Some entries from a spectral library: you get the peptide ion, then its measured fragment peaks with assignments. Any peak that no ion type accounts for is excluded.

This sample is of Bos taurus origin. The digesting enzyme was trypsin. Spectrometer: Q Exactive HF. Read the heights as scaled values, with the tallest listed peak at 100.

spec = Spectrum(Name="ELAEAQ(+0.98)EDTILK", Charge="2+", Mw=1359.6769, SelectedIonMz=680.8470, MZ=[102.055, 129.102, 147.113, 173.093, 185.129, 201.087, 215.139, 225.123, 243.134, 260.197, 272.125, 296.160, 314.170, 425.206, 474.327, 589.359, 718.393, 847.440, 918.481, 1047.524, 1118.564], RelativeIntensity=[17, 8, 25, 12, 8, 48, 100, 16, 38, 13, 8, 25, 9, 14, 13, 14, 20, 17, 51, 26, 33], annotation=["a1", "y1-H2O", "y1", "internal-AE-CO", "internal-LA", "internal-AE", "a2", "b2-H2O", "b2", "y2", "internal-AEA", "b3-H2O", "b3", "b4-H2O", "y4", "y5", "y6", "y7", "y8", "y9", "y10"])
Estimated confidence: 99%

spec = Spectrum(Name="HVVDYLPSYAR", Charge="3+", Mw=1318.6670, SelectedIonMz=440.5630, MZ=[110.072, 136.076, 175.119, 209.140, 237.134, 297.156, 364.197, 409.221, 451.229, 496.251, 586.303, 593.304, 614.290], RelativeIntensity=[36, 80, 27, 16, 28, 35, 10, 11, 39, 33, 23, 100, 42], annotation=["immonium H", "immonium Y", "y1", "a2", "b2", "y5 2+", "b6 2+", "y3", "b4", "y4", "a5", "y5", "b5"])
Estimated confidence: 99%

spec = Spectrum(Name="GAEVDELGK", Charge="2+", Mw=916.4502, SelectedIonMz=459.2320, MZ=[72.081, 84.045, 84.081, 86.097, 101.071, 102.055, 129.066, 129.102, 147.113, 173.092, 201.087, 204.133, 243.133, 245.075, 258.108, 317.218, 386.201, 446.259, 561.285, 660.355, 789.396], RelativeIntensity=[18, 3, 6, 100, 36, 19, 40, 11, 9, 3, 6, 17, 4, 4, 10, 8, 4, 6, 18, 14, 5], annotation=["immonium V", "immonium E-H2O", "immonium K-NH3", "immonium L/I", "a2", "immonium E", "b2", "y1-H2O", "y1", "internal-AE-CO", "internal-AE", "y2", "internal-EL", "internal-DE", "b3", "y3", "y7-H2O 2+", "y4", "y5", "y6", "y7"])
Estimated confidence: 99%

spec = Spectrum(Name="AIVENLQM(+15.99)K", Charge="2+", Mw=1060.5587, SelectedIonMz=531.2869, MZ=[84.081, 86.097, 129.102, 130.086, 147.113, 157.133, 185.128, 201.123, 228.135, 229.118, 284.197, 294.148, 343.161, 358.208, 404.198, 405.180, 422.208, 439.226, 456.246, 471.294, 535.288, 585.335, 632.307, 649.333, 714.377, 760.368, 778.375, 813.445, 860.420, 877.442], RelativeIntensity=[3, 35, 5, 2, 4, 100, 62, 9, 2, 12, 7, 11, 4, 2, 6, 6, 5, 4, 2, 2, 5, 9, 2, 19, 12, 3, 20, 17, 2, 24], annotation=["immonium K-NH3", "immonium L/I", "y1-H2O", "y1-NH3", "y1", "a2", "b2", "internal-VE-CO", "internal-NL", "internal-VE", "b3", "y2", "internal-VEN", "y3-CH4SO", "y3-H2O", "y3-NH3", "y3", "y7 2+", "internal-IVEN", "y4-CH4SO", "y4", "y5-CH4SO", "y5-NH3", "y5", "y6-CH4SO", "y6-H2O", "y6", "y7-CH4SO", "y7-NH3", "y7"])
Estimated confidence: 99%